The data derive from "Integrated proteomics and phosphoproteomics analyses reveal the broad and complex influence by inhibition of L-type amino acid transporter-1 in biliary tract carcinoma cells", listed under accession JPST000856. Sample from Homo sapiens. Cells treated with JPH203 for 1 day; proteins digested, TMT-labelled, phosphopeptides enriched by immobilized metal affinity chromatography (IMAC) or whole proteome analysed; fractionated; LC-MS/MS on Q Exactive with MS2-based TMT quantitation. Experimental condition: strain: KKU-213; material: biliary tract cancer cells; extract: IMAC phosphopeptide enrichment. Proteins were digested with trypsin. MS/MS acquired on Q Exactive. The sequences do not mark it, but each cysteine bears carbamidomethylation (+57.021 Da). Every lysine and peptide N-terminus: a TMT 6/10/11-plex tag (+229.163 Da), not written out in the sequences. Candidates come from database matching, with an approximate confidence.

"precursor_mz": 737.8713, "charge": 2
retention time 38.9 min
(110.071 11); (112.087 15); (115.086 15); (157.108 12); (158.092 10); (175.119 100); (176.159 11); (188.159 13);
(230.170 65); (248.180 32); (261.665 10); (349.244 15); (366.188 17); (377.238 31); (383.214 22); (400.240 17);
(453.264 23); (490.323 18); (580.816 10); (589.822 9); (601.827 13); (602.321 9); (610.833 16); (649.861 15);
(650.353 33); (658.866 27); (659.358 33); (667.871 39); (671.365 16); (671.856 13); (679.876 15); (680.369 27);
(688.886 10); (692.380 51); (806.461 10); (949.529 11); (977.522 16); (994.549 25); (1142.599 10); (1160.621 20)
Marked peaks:
112.087,imm R-NH3
157.108,y1-H2O
158.092,y1-NH3
175.119,y1
230.170,tag ion
349.244,a1
377.238,b1
400.240,y3-H3PO4
490.323,b2
601.827,b8-H3PO4 2+
688.886,parent-H3PO4 2+
692.380,b4
949.529,a6
977.522,b6
Suggested sequence: FISDRES(ph)RR, almost certain
Elemental formula: C56[13C]4H101N19[15N]O21P
Error: -0.8 ppm
Intensity explained: 44%
Backbone bonds with an ion: 5 of 8
Species: Homo sapiens
Neutral mass: 1473.728 Da
Order not shown by the fragments: S3-D4, R5-E6, S7-R8